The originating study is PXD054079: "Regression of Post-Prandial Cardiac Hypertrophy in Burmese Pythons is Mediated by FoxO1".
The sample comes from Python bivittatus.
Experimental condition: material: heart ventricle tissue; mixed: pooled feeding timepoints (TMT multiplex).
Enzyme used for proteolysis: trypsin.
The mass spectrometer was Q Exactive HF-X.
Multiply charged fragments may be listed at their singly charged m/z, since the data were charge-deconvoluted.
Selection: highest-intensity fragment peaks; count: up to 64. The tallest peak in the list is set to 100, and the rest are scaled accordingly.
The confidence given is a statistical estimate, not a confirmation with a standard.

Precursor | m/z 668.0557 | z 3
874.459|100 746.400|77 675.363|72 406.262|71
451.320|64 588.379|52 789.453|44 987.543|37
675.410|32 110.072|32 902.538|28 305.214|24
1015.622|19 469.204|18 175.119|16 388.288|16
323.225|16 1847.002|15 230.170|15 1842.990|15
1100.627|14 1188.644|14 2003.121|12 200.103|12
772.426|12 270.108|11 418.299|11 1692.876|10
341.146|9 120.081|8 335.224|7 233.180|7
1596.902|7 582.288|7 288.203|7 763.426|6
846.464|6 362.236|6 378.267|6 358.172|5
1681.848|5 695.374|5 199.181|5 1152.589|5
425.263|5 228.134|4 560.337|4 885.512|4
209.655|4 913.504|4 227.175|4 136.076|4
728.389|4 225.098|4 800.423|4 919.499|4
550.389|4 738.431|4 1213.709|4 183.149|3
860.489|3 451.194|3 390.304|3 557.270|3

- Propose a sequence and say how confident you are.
  [+304.2071]-TPGDAQILINSHK[+304.2071] (confidence 0.99)

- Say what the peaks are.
  451.320 is y(1), 588.379 is y(2), 675.410 is y(3), 789.453 is y(4), 902.538 is y(5), 1015.622 is y(6), 1596.902 is y(12), 406.262 is b(1), 560.337 is b(3), 675.363 is b(4), 746.400 is b(5), 874.459 is b(6), 987.543 is b(7), 1100.627 is b(8), 1213.709 is b(9), 772.426 is y(4)-NH3, 885.512 is y(5)-NH3, 728.389 is b(5)-H2O, 378.267 is a(1), 846.464 is a(6), 199.181 is internal-IL-CO, 200.103 is internal-AQ, 225.098 is internal-SH, 227.175 is internal-IL, 228.134 is internal-IN, 270.108 is internal-PGD, 341.146 is internal-PGDA, 469.204 is internal-PGDAQ, 582.288 is internal-PGDAQI, 110.072 is imm(H), 305.214 is tag ion

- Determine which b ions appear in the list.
  b1, b3, b4, b5, b6, b7, b8 and b9.

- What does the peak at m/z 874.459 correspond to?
  The ion at m/z 874.459 is b(6), corresponding to the first 6 residues (TPGDAQ), charge 1+.